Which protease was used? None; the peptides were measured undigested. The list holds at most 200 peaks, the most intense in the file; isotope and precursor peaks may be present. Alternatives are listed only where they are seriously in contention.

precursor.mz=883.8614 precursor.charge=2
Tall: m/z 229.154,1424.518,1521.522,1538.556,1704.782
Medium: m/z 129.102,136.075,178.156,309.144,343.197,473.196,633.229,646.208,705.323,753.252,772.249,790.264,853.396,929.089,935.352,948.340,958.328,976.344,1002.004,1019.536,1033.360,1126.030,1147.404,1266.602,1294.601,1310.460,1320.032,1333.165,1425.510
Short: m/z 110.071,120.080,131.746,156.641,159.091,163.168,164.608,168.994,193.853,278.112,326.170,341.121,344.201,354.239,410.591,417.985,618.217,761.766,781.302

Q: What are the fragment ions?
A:
  229.154 y2 +PL
  343.197 y3 +N
  646.208 b5
  790.264 b7 +GS
  976.344 b8 +W
  1033.360 b9 +G
  1147.404 b10 +N
  1310.460 b11 +Y
  1424.518 b12 +N
  1538.556 b13 +N
  326.170 y3-NH3
  772.249 b7-H2O
  958.328 b8-H2O
  1521.522 b13-NH3
  618.217 a5
  948.340 a8
  278.112 int(NY)
  110.071 H immonium
  136.075 Y immonium
  159.091 W immonium
  344.201 y3 isotope
  1425.510 b12 isotope

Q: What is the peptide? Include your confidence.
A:
1. DDHDYGSWGNYNNPL (near certain)

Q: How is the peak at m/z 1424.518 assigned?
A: Assignment for m/z 1424.518: b12, i.e. the first 12 residues (DDHDYGSWGNYN), charge 1+.

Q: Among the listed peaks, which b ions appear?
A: b5, b7, b8, b9, b10, b11, b12 and b13.